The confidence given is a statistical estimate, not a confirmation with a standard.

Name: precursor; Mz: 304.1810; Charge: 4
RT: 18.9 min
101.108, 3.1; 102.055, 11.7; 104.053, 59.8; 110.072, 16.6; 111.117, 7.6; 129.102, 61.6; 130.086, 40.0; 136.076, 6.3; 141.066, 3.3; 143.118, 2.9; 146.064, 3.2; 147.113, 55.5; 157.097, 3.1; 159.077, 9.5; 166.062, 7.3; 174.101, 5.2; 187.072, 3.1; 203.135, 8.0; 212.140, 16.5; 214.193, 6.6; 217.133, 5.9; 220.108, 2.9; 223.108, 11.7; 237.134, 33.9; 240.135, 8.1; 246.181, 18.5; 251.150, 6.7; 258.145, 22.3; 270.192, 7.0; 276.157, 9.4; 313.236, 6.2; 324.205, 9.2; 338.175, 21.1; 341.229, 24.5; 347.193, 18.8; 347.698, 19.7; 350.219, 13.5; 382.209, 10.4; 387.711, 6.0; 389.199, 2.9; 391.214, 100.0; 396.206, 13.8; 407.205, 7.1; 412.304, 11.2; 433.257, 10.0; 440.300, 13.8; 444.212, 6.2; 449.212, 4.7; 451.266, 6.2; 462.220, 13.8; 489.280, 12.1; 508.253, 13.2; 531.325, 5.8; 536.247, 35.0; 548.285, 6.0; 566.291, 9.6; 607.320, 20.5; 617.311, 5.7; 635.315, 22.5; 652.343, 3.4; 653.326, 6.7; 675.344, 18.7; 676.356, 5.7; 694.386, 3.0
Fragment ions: imm(K) = 101.11, imm(E) = 102.06, y1-H2O = 129.10, y1-NH3 = 130.09, y1 = 147.11, b4-NH3++ = 212.14, y2-H2O = 258.15, b2 = 270.19, y2 = 276.16, a3 = 313.24, b3-NH3 = 324.21, y6++ = 338.18, b3 = 341.23, y7++ = 387.71, a4 = 412.30, b4 = 440.30, y4 = 489.28, y6 = 675.34
Ranking:
#1 RIAVVGEGREK (high)
PTMs: none
Chemical formula: C51H92N18O16
Calculated monoisotopic mass: 1212.6939 Da
Error: +0.8 ppm
Bonds covered: 7 of 10
Taxon: Mus musculus
Neutral mass: 1212.695 Da
Order taken from the database: R1-I2, G6-E7, G8-R9
Apparently also in the isolation window: VHLTDAEK, charge 3, m/z 304.83; its peaks: b2 = 237.13, y3 = 347.19, b3 = 350.22, b4 = 451.27, y4 = 462.22, b5 = 566.29, y6 = 676.36

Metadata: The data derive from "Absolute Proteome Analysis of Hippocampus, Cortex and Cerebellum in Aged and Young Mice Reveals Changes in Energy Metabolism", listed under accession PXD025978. Species of origin: Mus musculus. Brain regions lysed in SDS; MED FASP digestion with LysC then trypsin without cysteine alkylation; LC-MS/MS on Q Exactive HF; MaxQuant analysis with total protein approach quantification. Conditions of this sample: strain: C57BL/10J; extract: SDS lysate, MED FASP LysC and trypsin digest. Enzyme: trypsin. Acquired on Q Exactive HF with HCD.